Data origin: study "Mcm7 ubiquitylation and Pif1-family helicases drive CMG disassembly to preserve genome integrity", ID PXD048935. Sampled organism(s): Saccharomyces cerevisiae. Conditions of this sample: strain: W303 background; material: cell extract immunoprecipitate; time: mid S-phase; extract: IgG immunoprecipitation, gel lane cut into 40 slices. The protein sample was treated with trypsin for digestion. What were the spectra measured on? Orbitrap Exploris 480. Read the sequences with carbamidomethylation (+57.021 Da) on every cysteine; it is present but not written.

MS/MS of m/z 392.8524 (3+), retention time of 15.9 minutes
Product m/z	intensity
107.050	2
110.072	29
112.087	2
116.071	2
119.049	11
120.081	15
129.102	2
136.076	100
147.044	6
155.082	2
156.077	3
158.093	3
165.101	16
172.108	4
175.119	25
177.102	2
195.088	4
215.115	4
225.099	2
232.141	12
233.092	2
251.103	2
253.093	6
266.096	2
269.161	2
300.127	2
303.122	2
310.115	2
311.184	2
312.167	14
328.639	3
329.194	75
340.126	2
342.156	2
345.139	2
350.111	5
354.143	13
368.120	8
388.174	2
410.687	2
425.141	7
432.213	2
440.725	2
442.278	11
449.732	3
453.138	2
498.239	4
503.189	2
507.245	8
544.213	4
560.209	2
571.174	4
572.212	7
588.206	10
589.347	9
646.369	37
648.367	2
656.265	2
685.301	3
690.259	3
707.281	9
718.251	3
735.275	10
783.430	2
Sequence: YDDHGFLPGR
Certainty: 99%
Molecular formula: C53H73N15O16; Calculated mass: 1175.5360 Da; Intensity explained: 81%; Backbone bonds with an ion: 9 of 9; Source protein: Ribosome biogenesis protein TSR1 (TSR1, Q07381); Residues: 374-383; Taxon: Saccharomyces cerevisiae
Ion assignments: 110.07 (H immonium) | 112.09 (R-NH3 immonium) | 120.08 (F immonium) | 136.08 (Y immonium) | 155.08 (PG internal) | 158.09 (y1-NH3) | 165.10 (y3^2) | 175.12 (y1) | 195.09 (HG internal) | 215.12 (y2-NH3) | 225.10 (DH-CO internal) | 232.14 (y2) | 251.10 (a2) | 253.09 (DH internal) | 266.10 (b4^2) | 310.12 (DHG internal) | 311.18 (y3-H2O) | 312.17 (y3-NH3) | 329.19 (y3) | 342.16 (HGF internal) | 368.12 (DDH internal) | 425.14 (DDHG internal) | 440.73 (y8-H2O^2) | 442.28 (y4) | 449.73 (y8^2) | 498.24 (y9-H2O^2) | 507.25 (y9^2) | 560.21 (a5) | 588.21 (b5) | 589.35 (y5) | 646.37 (y6) | 707.28 (a6) | 735.28 (b6) | 783.43 (y7)